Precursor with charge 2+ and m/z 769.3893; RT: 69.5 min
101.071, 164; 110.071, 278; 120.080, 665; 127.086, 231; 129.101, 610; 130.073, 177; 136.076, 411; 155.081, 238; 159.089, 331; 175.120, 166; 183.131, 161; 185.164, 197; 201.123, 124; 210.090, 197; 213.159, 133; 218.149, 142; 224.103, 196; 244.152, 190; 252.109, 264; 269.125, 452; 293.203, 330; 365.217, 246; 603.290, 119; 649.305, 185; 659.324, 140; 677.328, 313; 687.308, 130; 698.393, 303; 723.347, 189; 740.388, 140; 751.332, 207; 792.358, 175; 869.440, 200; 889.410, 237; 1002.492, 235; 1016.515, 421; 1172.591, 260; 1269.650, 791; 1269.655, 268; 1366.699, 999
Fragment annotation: 120.080 [imm. F]; 129.101 [y1-H2O]; 201.123 [y2-NH3]; 218.149 [y2]; 269.125 [b3]; 365.217 [y3]; 677.328 [int(PGVFEF)]; 740.388 [y6]; 869.440 [y7]; 1016.515 [y8]; 1172.591 [y10]; 1269.650 [y11]; 1366.699 [y12]
Sequence: NGPPGVFEFDIFAK, almost certain, 99%
Modifications: none
Elemental formula: C74H104N16O20
Monoisotopic mass: 1536.7613 Da
Mass error: +1.8 ppm
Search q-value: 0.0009
Specificity: one end was not made by the enzyme

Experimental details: Proteins were cut into peptides with trypsin.